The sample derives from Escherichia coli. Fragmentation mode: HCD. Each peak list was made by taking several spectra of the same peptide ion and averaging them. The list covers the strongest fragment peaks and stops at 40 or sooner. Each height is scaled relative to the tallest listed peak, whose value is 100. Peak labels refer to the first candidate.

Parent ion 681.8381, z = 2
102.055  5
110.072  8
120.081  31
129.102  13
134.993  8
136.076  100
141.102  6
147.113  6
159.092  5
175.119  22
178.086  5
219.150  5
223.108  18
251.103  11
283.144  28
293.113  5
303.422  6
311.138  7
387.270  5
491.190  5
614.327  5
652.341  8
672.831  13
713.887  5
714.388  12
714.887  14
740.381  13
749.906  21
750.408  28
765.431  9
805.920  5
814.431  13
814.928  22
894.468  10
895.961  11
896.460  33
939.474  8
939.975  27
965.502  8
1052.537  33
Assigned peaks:
* 175.12 = y1 +R
* 652.34 = y5
* 765.43 = y6 +L
* 894.47 = y7 +E
* 965.50 = y8 +A
* 1052.54 = y9 +S
* 311.14 = b2 +FY
* 283.14 = a2
* 672.83 = parent-H2O++
* 223.11 = int. YS-CO
* 251.10 = int. YS
* 102.06 = Imm-E
* 120.08 = Imm-F
* 136.08 = Imm-Y
What it could be:
1. FYSAELNYVTR [0.99]
Theoretical neutral mass: 1361.6616 Da; Bonds covered: 6 of 10